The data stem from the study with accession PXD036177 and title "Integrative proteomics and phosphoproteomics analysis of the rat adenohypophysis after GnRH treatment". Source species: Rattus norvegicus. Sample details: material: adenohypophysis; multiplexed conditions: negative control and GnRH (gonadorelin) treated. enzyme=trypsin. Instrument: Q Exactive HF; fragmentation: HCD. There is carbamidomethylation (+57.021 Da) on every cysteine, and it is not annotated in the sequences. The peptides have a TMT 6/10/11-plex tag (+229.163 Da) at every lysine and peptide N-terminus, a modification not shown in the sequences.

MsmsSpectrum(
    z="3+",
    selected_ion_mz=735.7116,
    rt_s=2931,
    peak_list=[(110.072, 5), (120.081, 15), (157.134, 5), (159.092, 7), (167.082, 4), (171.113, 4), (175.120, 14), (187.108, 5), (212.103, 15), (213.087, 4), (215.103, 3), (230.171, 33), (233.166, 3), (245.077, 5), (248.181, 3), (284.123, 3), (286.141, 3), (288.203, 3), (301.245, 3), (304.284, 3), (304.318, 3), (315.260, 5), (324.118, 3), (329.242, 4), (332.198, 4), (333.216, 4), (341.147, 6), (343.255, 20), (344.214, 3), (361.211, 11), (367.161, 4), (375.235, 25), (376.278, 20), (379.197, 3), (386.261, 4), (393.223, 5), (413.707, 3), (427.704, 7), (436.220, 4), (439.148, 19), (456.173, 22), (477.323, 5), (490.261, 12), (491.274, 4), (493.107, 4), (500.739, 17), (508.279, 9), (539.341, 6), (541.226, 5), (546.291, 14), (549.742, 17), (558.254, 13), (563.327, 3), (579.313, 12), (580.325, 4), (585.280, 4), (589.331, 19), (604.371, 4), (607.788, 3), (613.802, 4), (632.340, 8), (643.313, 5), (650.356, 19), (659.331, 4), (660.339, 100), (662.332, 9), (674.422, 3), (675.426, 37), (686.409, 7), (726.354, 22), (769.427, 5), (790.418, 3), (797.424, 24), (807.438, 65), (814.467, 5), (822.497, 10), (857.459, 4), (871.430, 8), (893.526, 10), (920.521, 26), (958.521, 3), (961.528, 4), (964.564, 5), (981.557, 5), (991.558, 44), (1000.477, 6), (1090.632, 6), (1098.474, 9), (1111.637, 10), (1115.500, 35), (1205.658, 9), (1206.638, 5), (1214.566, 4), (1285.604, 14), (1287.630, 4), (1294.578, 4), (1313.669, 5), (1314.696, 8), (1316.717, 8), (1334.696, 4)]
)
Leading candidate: VGCNPNEDVAIFAVDSLR
Conf.: near certain
Theoretical neutral mass: 2204.1099 Da
Observed mass: 2204.113 Da
Assigned peaks: 660.339 (b4), 807.438 (y7), 991.558 (y9), 1115.500 (b8), 230.171 (whole tag), 920.521 (y8), 375.235 (y3), 456.173 (int(PNED)), 589.331 (y5), 120.081 (immonium F), 212.103 (int(NP)), 546.291 (b3), 175.120 (y1), 1285.604 (b10), 490.261 (y4), 1205.658 (y11), 1098.474 (b8-NH3), 632.340 (a4), 871.430 (b6), 1000.477 (b7), 1090.632 (y10), 341.147 (int(PNE)), 187.108 (int(DV-CO)), 643.313 (b4-NH3), 245.077 (int(ED)), 1214.566 (b9), 329.242 (b1), 386.261 (b2), 1334.696 (y12), 171.113 (int(VA)), 332.198 (int(AIF)), 286.141 (int(DVA)), 301.245 (a1), 215.103 (int(DV)), 790.418 (y7-NH3), 288.203 (y2)
Probably co-isolated: MFAAFPTTK/2 at m/z 736.42, with 376.278 (y1), 477.323 (y2), 508.279 (b2), 579.313 (b3), 650.356 (b4), 675.426 (y4), 797.424 (b5), 822.497 (y5), 893.526 (y6), 964.564 (y7), 1111.637 (y8)